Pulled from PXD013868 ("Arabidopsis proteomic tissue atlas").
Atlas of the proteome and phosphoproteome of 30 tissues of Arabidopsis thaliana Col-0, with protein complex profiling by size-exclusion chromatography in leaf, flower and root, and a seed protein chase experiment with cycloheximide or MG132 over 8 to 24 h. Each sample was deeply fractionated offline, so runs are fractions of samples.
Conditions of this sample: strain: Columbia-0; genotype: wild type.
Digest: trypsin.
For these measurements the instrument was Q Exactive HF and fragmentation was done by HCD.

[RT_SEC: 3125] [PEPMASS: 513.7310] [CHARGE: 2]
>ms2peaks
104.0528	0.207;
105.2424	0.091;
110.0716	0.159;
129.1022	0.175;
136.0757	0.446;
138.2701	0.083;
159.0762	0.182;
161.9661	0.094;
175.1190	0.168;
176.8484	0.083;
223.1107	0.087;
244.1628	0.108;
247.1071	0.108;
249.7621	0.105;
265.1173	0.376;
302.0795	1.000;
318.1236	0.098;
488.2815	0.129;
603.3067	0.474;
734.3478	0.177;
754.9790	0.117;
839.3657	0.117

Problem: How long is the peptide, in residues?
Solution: Residues: 8.

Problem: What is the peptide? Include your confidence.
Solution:
* EYMDEALR, 0.99

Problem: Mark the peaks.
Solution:
175.1190  y(1)
488.2815  y(4)
603.3067  y(5)
734.3478  y(6)
265.1173  a(2)
104.0528  imm M
136.0757  imm Y

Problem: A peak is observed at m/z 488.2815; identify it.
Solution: The ion y(4) gives the peak at m/z 488.2815; it corresponds to the last 4 residues (EALR), charge 1+.

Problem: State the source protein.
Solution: Hexokinase-4 (At3g20040, Q56XE8), residues 455 to 462; number of other genes with the same peptide: 2.

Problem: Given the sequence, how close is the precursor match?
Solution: The calculated value is m/z 513.7317, and the resulting error is -1.3 ppm.